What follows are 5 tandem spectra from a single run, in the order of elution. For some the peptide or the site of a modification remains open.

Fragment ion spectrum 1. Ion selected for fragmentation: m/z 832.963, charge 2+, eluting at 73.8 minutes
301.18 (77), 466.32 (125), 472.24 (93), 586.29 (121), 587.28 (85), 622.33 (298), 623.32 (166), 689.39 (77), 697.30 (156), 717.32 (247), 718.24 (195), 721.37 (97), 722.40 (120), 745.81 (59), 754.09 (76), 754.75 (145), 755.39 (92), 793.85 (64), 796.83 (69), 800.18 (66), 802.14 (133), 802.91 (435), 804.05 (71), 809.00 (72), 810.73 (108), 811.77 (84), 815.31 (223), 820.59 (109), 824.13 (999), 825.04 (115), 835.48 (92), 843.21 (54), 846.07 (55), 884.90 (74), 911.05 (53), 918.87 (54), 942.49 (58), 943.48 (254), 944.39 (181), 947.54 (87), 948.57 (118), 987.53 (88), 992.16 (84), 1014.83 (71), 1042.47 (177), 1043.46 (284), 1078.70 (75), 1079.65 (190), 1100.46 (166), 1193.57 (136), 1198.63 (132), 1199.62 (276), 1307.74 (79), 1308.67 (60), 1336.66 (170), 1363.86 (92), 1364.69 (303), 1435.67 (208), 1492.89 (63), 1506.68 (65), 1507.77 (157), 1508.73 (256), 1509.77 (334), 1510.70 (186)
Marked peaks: nothing assigned
Top candidate: unidentified

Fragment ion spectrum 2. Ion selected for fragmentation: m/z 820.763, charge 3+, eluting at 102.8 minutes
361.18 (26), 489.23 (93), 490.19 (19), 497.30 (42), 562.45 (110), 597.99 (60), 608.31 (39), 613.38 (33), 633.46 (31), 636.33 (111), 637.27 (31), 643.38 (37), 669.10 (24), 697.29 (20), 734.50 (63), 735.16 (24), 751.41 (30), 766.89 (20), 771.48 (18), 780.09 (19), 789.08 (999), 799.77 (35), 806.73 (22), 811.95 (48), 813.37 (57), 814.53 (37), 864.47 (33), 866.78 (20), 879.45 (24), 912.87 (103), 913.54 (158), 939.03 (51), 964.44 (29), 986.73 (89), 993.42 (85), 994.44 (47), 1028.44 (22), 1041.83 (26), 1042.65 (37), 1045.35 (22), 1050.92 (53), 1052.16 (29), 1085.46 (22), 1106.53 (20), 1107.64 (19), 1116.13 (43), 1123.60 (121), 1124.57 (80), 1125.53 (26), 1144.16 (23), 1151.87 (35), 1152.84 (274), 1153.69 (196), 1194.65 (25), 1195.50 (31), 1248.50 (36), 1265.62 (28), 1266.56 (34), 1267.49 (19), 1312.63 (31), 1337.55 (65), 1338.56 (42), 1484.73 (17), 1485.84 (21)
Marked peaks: y4 643.38, y6 813.37, y9 1123.60, y9^2+ 562.45, y10 1194.65, y10^2+ 597.99, y11 1265.62, y11^2+ 633.46, y13^2+ 734.50, y16^2+ 912.87, y17^2+ 986.73, b1 361.18, b2 489.23, b3 636.33, b6 993.42, b8 1195.50, b9 1266.56, b10 1337.55, b9-H2O 1248.50, a3 608.31, b2 M+1 490.19, b3 M+1 637.27, y6 M+1 814.53, b6 M+1 994.44, b9 M+1 1267.49, b10 M+1 1338.56
Top candidate: (+229.16)-MQFPMEMAAAPGRP(+15.99)GPP(+15.99)GK(+229.16)
Estimated confidence: 0.60
Could also be: (+229.16)-MQFPMEMAAAP(+15.99)GRPGPP(+15.99)GK(+229.16) (0.05)
Too few site-determining ions to place the modification firmly.

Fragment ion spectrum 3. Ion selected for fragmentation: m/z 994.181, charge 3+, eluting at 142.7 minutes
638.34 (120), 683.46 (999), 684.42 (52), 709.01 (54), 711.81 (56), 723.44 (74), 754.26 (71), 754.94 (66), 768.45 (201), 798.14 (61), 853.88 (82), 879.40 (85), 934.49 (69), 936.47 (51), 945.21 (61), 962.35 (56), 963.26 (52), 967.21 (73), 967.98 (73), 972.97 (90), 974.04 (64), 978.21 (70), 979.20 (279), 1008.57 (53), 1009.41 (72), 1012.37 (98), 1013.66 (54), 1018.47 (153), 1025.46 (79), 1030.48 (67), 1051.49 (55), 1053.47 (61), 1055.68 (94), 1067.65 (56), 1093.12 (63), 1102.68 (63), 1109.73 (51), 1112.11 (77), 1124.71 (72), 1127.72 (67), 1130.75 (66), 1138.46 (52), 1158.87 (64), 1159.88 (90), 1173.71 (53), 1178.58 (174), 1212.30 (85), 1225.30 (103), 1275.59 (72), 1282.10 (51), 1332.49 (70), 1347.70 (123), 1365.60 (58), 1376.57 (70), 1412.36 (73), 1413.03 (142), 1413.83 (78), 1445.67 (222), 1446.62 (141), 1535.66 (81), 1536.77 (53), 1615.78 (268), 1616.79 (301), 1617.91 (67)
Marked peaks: y8 1008.57, y10 1178.58, y11 1275.59, y11^2+ 638.34, y12 1332.49, y13 1445.67, y13^2+ 723.44, y15 1615.78, b8 1009.41, b12 1365.60, b12^2+ 683.46, b13^2+ 711.81, b14 1535.66, b14^2+ 768.45, b16^2+ 853.88, b22^2+ 1159.88, b23^2+ 1225.30, b7-NH3 879.40, y26^2+ or b12-H2O 1347.70, y13 M+1 1446.62, b14 M+1 1536.77, y15 M+1 1616.79
Top candidate: (+229.16)-GP(+15.99)P(+15.99)GRP(+15.99)GLP(+15.99)GADGLP(+15.99)GPP(+15.99)GTMLMLPFR
Estimated confidence: 0.65

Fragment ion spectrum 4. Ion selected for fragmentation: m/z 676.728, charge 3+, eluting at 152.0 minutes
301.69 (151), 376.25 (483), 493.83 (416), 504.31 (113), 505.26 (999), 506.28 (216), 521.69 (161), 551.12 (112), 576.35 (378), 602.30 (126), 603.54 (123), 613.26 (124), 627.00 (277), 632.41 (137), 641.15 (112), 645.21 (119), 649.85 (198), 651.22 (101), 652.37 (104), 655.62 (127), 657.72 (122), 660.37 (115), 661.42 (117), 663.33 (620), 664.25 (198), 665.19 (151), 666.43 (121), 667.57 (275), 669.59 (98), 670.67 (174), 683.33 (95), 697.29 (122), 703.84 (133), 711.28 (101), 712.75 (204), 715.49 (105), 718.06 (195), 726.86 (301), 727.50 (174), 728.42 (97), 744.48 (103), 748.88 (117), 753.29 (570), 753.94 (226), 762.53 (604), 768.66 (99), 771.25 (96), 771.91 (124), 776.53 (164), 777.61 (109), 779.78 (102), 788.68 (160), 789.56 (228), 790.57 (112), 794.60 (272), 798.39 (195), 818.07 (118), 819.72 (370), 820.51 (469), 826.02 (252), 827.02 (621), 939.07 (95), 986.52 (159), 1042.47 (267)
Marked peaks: y1 376.25, y2 505.26, y3 576.35, y4 663.33, y5 776.53, y7 986.52, y7^2+ 493.83, y10^2+ 661.42, b9 1042.47, b9^2+ 521.69, b11^2+ 627.00, b12^2+ 683.33, b13^2+ 726.86, b14^2+ 762.53, b15^2+ 827.02, b13-H2O^2+ 718.06, b15-H2O^2+ 818.07, y2 M+1 506.28, y4 M+1 664.25
Top candidate: IHFPLVTYAPIISAEK(+229.16)
Estimated confidence: 0.99

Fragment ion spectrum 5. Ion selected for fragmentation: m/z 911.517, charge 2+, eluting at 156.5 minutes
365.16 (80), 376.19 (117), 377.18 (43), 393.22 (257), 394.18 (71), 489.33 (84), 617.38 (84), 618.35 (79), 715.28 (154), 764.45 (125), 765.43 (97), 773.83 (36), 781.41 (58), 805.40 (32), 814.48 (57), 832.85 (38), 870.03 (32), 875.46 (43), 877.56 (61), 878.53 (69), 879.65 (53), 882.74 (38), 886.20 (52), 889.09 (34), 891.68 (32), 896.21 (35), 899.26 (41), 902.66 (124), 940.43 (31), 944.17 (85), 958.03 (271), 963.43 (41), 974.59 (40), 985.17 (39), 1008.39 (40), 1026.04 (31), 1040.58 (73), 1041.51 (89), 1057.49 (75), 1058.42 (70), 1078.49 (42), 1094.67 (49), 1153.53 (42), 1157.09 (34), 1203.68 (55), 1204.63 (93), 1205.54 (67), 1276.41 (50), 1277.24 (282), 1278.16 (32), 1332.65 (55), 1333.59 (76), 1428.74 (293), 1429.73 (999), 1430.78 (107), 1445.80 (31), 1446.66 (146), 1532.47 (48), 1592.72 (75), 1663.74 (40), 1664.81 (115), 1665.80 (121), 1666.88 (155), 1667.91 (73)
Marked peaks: y1 376.19, y2 489.33, y3 617.38, y4 764.45, y5 877.56, y6 1040.58, y7 1203.68, y10 1428.74, y10^2+ 715.28, b1 393.22, b4 618.35, b5 781.41, b7 1057.49, b8 1204.63, b9 1332.65, b10 1445.80, a1 365.16, y1 M+1 377.18, b1 M+1 394.18, b8 M+1 1205.54
Top candidate: (+229.16)-YPGAYYIFQIK(+229.16) selected as M+1
Estimated confidence: 0.70

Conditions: The sample originates from Homo sapiens. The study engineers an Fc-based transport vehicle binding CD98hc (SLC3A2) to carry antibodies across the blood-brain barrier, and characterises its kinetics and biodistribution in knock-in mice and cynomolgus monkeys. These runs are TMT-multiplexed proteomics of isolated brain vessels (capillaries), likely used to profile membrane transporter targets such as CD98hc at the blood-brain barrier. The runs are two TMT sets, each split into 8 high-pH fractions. Protein cleavage by trypsin. Spectra were recorded on Orbitrap Fusion using CID fragmentation. Fragment tolerance: 0.5 m/z.